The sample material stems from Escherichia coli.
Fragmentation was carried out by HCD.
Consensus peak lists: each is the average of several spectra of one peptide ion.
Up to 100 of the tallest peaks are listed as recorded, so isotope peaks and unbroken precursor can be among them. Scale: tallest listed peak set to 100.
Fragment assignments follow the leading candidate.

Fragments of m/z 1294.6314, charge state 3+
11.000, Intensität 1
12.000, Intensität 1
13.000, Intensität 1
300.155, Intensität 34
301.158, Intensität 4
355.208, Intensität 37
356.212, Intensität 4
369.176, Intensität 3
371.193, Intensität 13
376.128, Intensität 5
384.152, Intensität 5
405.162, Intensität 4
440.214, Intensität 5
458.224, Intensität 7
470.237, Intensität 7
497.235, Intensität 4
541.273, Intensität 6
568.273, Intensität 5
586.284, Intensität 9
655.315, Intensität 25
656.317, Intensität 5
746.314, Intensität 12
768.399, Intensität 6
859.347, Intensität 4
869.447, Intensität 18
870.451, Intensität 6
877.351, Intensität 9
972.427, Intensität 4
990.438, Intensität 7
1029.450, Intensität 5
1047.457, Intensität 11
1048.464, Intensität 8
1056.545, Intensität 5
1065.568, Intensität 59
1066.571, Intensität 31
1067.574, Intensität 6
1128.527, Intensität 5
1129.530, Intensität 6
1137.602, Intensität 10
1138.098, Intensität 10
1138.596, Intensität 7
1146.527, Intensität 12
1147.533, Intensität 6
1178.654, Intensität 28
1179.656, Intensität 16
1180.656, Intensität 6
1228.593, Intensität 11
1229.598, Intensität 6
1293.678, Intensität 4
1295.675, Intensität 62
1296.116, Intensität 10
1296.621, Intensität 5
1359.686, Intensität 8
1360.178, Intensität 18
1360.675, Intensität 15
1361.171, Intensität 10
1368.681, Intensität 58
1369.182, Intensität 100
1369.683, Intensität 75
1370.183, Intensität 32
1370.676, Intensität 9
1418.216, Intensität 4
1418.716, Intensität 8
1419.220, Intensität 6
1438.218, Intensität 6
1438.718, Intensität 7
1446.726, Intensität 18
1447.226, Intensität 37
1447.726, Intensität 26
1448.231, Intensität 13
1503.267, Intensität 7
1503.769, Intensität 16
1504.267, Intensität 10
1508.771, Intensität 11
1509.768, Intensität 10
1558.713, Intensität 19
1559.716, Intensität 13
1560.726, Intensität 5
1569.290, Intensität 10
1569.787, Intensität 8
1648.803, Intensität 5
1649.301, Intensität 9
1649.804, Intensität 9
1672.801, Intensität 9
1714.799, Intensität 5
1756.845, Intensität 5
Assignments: y3+ at 355.208, y4+ at 470.237, y5+ at 541.273, y6+ at 655.315, y7+ at 768.399, y8+ at 869.447, y10+ at 1065.568, y11+ at 1178.654, y14+ at 1508.771, y21++ at 1137.602, y25++ at 1368.681, y26++ at 1418.216, y27++ at 1446.726, y28++ at 1503.267, y30++ at 1648.803, b3+ at 300.155, b4+ at 371.193, b5+ at 458.224, b6+ at 586.284, b7+ at 746.314, b8+ at 877.351, b9+ at 990.438, b10+ at 1047.457, b11+ at 1146.527, y25-H2O++ at 1359.686, y25-NH3++ at 1360.178, y27-NH3++ at 1438.218, b5-H2O+ at 440.214, b6-H2O+ at 568.273, b8-H2O+ at 859.347, b9-H2O+ at 972.427, b10-H2O+ at 1029.450, b11-H2O+ at 1128.527, internal SQC(+57.02) at 376.128, internal C(+57.02)ML at 405.162, b3+ iso1 at 301.158, y3+ iso1 at 356.212, y6+ iso1 at 656.317, y8+ iso1 at 870.451, b10+ iso1 at 1048.464, y10+ iso1 at 1066.571, y10+ iso2 at 1067.574, b11-H2O+ iso1 at 1129.530, y21++ iso1 at 1138.098, y21++ iso2 at 1138.596, b11+ iso1 at 1147.533, y11+ iso1 at 1179.656, y11+ iso2 at 1180.656, y25-NH3++ iso1 at 1360.675, y25-NH3++ iso2 at 1361.171, y25++ iso1 at 1369.182, y25++ iso2 at 1369.683, y25++ iso3 at 1370.183, y26++ iso1 at 1418.716, y26++ iso2 at 1419.220, y27-NH3++ iso1 at 1438.718, y27++ iso1 at 1447.226, y27++ iso2 at 1447.726, y27++ iso3 at 1448.231, y28++ iso1 at 1503.769, y28++ iso2 at 1504.267, y14+ iso1 at 1509.768, y30++ iso1 at 1649.301, y30++ iso2 at 1649.804
ID: ADLASQC(+57.02)MLGVPSYDRPLVQGDTNDLPVTINADHAK - 99%
Calculated mass: 3880.8724 Da | Matched intensity: 83% | Taxon: Escherichia coli | Order not fixed by the main ion series: A1-L3, P12-D15, R16-D22, T23-D25, P27-V28, H34-K36